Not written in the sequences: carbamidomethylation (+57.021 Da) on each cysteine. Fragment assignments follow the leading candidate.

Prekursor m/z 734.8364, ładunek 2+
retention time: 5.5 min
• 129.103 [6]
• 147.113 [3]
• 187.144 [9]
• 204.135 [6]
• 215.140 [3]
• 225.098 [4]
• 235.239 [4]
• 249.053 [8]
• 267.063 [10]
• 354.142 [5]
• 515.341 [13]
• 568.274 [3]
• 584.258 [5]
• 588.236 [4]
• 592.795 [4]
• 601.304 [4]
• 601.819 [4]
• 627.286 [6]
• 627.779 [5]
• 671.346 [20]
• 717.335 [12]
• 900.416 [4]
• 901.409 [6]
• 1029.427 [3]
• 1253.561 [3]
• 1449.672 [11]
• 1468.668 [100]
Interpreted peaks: y1 at 147.113, y2 at 204.135, y9 at 901.409, y11^2 at 584.258, y12^2 at 627.779, b2 at 215.140, b5 at 568.274, y1-H2O at 129.103, a2 at 187.144, p at 1468.668
Peptide matches: {"TISHESGEHSAQ[Deamidated]GK": 0.80, "something unlisted": 0.20}
Neutral mass: 1467.658 Da

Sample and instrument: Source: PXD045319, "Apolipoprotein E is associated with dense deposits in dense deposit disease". The analysed material came from Homo sapiens. The digestion used trypsin.